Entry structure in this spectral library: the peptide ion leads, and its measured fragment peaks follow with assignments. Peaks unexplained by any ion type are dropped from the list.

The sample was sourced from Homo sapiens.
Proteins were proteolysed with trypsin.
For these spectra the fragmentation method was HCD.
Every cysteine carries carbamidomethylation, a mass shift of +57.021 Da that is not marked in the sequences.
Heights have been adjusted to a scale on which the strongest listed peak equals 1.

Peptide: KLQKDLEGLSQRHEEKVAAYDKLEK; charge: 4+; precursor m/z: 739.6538
101.07: 0.04 imm(Q)
101.11: 0.04 a1
110.07: 0.05 imm(H)
129.10: 1.00 y1-18
130.09: 0.11 y1-17
136.08: 0.09 imm(Y)
143.12: 0.05 internal-GL-28
147.11: 0.11 y1
171.11: 0.03 internal-GL
201.12: 0.04 internal-LS
224.18: 0.04 b2-18
242.15: 0.07 internal-LQ
242.19: 0.05 b2
244.13: 0.08 internal-KD
258.14: 0.11 y2-18
276.15: 0.07 y2
352.23: 0.06 b3-18
370.24: 0.06 b3
389.24: 0.06 y3
469.25: 0.04 y8^2+
517.33: 0.11 y4
597.99: 0.05 b15^3+
632.37: 0.05 y5
640.68: 0.11 b16^3+
673.71: 0.07 b17^3+
721.06: 0.04 b19^3+
795.43: 0.10 y6
866.46: 0.16 y7
887.95: 0.03 b15-17^2+
896.46: 0.14 b15^2+
937.50: 0.30 y8
960.51: 0.07 b16^2+
1036.56: 0.09 y9
Estimated confidence: near certain, 99%